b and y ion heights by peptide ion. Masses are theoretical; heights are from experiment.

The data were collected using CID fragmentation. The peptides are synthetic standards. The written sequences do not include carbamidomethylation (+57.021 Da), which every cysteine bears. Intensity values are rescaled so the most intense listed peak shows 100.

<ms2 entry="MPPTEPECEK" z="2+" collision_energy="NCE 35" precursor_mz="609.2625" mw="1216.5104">
<peak_mz>229.10 326.15 396.17 427.20 436.19 495.22 543.74 556.24 565.23 662.28 791.32 892.37 942.37 989.42 1086.48</peak_mz>
<abundance>9 4 1 7 2 77 100 23 10 23 9 8 2 73 4</abundance>
<ion>"b2" "b3" "y6²⁺" "b4" "y3" "y8²⁺" "y9²⁺" "b5" "y4" "y5" "y6" "y7" "b8" "y8" "y9"</ion>
</ms2>

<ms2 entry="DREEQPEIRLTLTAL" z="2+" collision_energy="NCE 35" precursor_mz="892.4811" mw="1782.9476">
<peak_mz>272.14 401.18 530.22 577.28 658.28 692.40 740.89 755.33 756.92 787.50 791.42 826.93 834.97 884.37 900.59 997.46 1029.63 1126.68 1254.74 1383.78 1512.83</peak_mz>
<abundance>1 2 9 3 9 1 3 2 1 4 3 23 100 35 21 3 1 13 10 3 3</abundance>
<ion>"b2" "b3" "b4" "b9²⁺" "b5" "y12²⁺" "b12²⁺" "b6" "y13²⁺" "y7" "b13²⁺" "b14²⁺" "y14²⁺" "b7" "y8" "b8" "y9" "y10" "y11" "y12" "y13"</ion>
</ms2>

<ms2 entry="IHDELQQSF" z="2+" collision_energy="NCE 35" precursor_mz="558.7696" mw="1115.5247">
<peak_mz>166.09 251.15 253.12 304.66 366.18 368.68 381.18 432.71 476.23 495.22 502.23 509.24 608.30 622.32 736.36 864.42 866.39 951.45</peak_mz>
<abundance>11 3 37 2 2 2 22 15 100 5 1 13 22 4 52 61 2 29</abundance>
<ion>"y1" "b2" "y2" "b5²⁺" "b3" "b6²⁺" "y3" "b7²⁺" "b8²⁺" "b4" "y8²⁺" "y4" "b5" "y5" "b6" "b7" "y7" "b8"</ion>
</ms2>

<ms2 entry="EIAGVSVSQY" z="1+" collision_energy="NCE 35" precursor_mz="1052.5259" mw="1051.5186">
<peak_mz>310.14 371.19 397.17 470.26 496.24 557.29 583.27 656.36 682.34 739.36 743.39 810.40 871.45</peak_mz>
<abundance>2 3 11 11 6 16 40 38 5 33 19 59 100</abundance>
<ion>"y2" "b4" "y3" "b5" "y4" "b6" "y5" "b7" "y6" "y7" "b8" "y8" "b9"</ion>
</ms2>

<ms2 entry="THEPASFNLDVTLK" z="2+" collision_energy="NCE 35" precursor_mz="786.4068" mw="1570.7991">
<peak_mz>239.11 361.24 368.16 460.31 536.25 575.34 623.28 667.35 688.42 735.88 770.35 802.47 949.54 997.47 1036.57 1107.60 1112.50 1204.66 1211.57 1312.62 1333.70 1425.70</peak_mz>
<abundance>9 2 31 5 2 3 1 3 2 4 2 5 5 2 5 2 6 100 4 1 31 2</abundance>
<ion>"b2" "y3" "b3" "y4" "b5" "y5" "b6" "y12²⁺" "y6" "y13²⁺" "b7" "y7" "y8" "b9" "y9" "y10" "b10" "y11" "b11" "b12" "y12" "b13"</ion>
</ms2>

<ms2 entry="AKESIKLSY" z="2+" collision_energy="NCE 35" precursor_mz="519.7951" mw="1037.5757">
<peak_mz>182.08 200.14 269.11 312.19 329.18 355.71 382.20 385.74 416.21 420.23 429.26 484.28 510.29 529.30 623.38 657.39 710.41 770.48 839.45 857.51</peak_mz>
<abundance>40 10 66 12 28 4 12 16 4 26 48 4 100 36 8 42 36 72 46 26</abundance>
<ion>"y1" "b2" "y2" "y5²⁺" "b3" "y6²⁺" "y3" "b7²⁺" "b4" "y7²⁺" "b8²⁺" "y8²⁺" "y4" "b5" "y5" "b6" "y6" "b7" "y7" "b8"</ion>
</ms2>

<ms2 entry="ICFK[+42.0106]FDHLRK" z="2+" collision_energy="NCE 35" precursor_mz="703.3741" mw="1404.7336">
<peak_mz>274.12 303.21 416.30 421.19 427.20 493.28 553.36 566.82 591.30 630.32 646.83 668.38 738.36 815.45 853.39 985.56 990.45 1103.53 1132.63 1259.64 1292.66</peak_mz>
<abundance>11 8 10 6 2 5 100 34 15 45 37 22 5 31 46 18 11 16 30 9 1</abundance>
<ion>"b2" "y2" "y3" "b3" "b6²⁺" "y7²⁺" "y4" "y8²⁺" "b4" "b9²⁺" "y9²⁺" "y5" "b5" "y6" "b6" "y7" "b7" "b8" "y8" "b9" "y9"</ion>
</ms2>

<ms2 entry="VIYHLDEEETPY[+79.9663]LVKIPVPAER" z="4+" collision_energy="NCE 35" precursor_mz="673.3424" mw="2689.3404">
<peak_mz>213.16 236.63 334.69 391.23 435.72 455.28 472.25 487.93 500.24 513.28 521.62 564.76 571.32 607.64 615.29 626.37 637.30 650.66 668.37 682.87 707.35 731.40 740.37 741.39 772.38 781.46 785.33 826.74 841.87 846.44 864.43 870.44 891.41 909.55 910.96 955.45 999.48 1011.99 1128.52 1229.57</peak_mz>
<abundance>1 2 16 6 1 4 28 100 4 2 24 9 2 3 12 2 4 2 10 3 2 36 1 3 1 12 1 3 2 5 1 5 4 2 2 4 4 6 6 10</abundance>
<ion>"b2" "y4²⁺" "y6²⁺" "y7²⁺" "b7²⁺" "y8²⁺" "y4" "y12³⁺" "b8²⁺" "b4" "y13³⁺" "b9²⁺" "y5" "y15³⁺" "b10²⁺" "b5" "b15³⁺" "y16³⁺" "y6" "y11²⁺" "b17³⁺" "y12²⁺" "b18³⁺" "b6" "y19³⁺" "y7" "b12²⁺" "y20³⁺" "b13²⁺" "y14²⁺" "y21³⁺" "b7" "b14²⁺" "y8" "y15²⁺" "b15²⁺" "b8" "b16²⁺" "b9" "b10"</ion>
</ms2>

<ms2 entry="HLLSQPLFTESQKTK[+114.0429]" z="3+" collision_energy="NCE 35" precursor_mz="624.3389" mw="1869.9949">
<peak_mz>182.62 251.15 261.16 290.17 309.68 338.69 353.20 362.20 364.23 395.23 417.72 451.27 468.24 490.30 519.29 541.78 579.32 583.81 598.32 618.36 646.85 676.38 691.36 705.39 710.88 754.39 755.41 789.46 805.93 810.93 834.43 867.48 935.48 936.53 1037.58 1082.55 1166.62 1195.63 1381.71</peak_mz>
<abundance>2 21 27 4 2 65 7 32 8 39 4 4 68 47 42 36 98 17 5 21 14 2 2 100 2 12 15 78 89 51 38 8 56 65 8 27 5 1 6</abundance>
<ion>"b3²⁺" "b2" "y1" "b5²⁺" "y4²⁺" "b6²⁺" "y5²⁺" "y2" "b3" "b7²⁺" "y6²⁺" "b4" "y7²⁺" "y3" "b9²⁺" "y8²⁺" "b5" "b10²⁺" "y9²⁺" "y4" "y10²⁺" "b6" "b12²⁺" "y5" "y11²⁺" "y12²⁺" "b13²⁺" "b7" "b14²⁺" "y13²⁺" "y6" "y14²⁺" "y7" "b8" "b9" "y8" "b10" "y9" "b12"</ion>
</ms2>

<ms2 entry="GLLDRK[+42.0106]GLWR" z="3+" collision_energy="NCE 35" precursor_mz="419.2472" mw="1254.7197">
<peak_mz>171.11 284.20 361.20 363.22 391.73 429.26 448.27 474.28 486.77 531.30 543.31</peak_mz>
<abundance>7 3 3 16 2 2 2 1 23 2 100</abundance>
<ion>"b2" "b3" "y2" "b6²⁺" "b7²⁺" "y6²⁺" "b8²⁺" "y3" "y7²⁺" "y4" "y8²⁺"</ion>
</ms2>